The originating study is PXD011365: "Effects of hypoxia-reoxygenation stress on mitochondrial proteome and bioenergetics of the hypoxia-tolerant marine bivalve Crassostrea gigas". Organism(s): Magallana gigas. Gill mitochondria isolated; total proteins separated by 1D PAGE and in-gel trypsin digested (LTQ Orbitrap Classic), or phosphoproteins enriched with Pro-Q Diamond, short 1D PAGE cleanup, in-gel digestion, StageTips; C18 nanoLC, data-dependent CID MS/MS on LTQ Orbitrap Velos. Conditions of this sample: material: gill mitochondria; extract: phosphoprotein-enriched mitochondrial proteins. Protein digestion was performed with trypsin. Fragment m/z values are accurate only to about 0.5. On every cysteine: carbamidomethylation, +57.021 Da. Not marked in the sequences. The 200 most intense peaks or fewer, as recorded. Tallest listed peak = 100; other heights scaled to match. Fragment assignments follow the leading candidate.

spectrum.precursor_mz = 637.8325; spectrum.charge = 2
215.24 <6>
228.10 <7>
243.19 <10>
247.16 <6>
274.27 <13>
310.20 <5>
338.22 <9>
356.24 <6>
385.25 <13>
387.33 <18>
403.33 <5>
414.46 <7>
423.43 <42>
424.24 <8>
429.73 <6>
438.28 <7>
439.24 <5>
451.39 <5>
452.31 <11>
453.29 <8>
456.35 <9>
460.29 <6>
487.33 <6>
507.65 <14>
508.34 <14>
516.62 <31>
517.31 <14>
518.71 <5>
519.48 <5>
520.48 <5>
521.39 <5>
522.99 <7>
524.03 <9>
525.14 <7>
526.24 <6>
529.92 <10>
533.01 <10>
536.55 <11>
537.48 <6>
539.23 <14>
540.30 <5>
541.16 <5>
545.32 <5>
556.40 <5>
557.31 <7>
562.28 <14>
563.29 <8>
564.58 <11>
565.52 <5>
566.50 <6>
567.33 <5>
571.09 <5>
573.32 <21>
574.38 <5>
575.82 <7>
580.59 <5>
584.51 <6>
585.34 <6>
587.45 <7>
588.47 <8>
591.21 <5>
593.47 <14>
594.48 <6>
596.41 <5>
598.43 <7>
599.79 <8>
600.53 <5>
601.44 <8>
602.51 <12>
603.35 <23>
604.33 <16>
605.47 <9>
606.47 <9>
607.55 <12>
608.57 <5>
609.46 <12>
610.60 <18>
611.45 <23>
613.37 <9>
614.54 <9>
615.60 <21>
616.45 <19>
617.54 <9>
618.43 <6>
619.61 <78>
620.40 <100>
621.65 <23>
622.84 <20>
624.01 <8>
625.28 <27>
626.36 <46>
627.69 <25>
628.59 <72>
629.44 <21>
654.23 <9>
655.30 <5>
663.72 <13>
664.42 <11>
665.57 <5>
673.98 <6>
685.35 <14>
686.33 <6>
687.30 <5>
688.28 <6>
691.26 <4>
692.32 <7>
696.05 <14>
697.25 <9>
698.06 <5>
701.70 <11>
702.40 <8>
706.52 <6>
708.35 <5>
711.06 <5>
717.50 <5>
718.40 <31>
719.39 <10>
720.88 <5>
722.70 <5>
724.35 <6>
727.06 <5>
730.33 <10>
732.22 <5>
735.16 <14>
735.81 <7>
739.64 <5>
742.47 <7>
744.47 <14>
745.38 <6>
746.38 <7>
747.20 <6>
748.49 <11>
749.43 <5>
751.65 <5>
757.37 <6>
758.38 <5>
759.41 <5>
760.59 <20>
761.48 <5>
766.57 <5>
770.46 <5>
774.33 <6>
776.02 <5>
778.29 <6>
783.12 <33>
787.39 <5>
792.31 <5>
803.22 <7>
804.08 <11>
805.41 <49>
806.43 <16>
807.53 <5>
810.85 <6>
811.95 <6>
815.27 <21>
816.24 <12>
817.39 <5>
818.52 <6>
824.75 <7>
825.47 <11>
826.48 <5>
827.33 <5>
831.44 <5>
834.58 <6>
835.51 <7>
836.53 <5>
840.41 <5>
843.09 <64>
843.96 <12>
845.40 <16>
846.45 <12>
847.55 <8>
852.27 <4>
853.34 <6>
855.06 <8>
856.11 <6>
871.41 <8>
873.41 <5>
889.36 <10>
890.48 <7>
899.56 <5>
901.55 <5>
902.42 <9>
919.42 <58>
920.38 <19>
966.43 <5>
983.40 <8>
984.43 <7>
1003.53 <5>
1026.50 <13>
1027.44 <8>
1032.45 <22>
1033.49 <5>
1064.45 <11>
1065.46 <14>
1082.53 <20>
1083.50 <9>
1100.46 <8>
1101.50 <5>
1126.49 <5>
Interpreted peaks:
y2 +VR 274.27
y3 +L 387.33
y5 +SE 603.35
y6 +D 718.40
y7 +S 805.41
y8 +N 919.42
y9 +L 1032.45
y9++ 516.62
y10++ +L 573.32
b2 +EL 243.19
b3 +L 356.24
b5 +NS 557.31
b10 1100.46
y5-H2O 585.34
y7-H2O 787.39
y8-NH3 902.42
b3-H2O 338.22
b4-H2O 452.31
b8-NH3 871.41
b10-H2O 1082.53
precursor-H2O++ 628.59
y6 isotope 719.39
y7 isotope 806.43
y8 isotope 920.38
y9 isotope 1033.49
b10 isotope 1101.50
Top hit: ELLNSDSELVR
Certainty: very strong, 99%
Modified residues: none
Formula: C53H91N15O21
Calculated mass: 1273.6514 Da
Precursor error: -0.7 ppm
Explained intensity: 22%
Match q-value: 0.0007
Observed mass: 1273.650 Da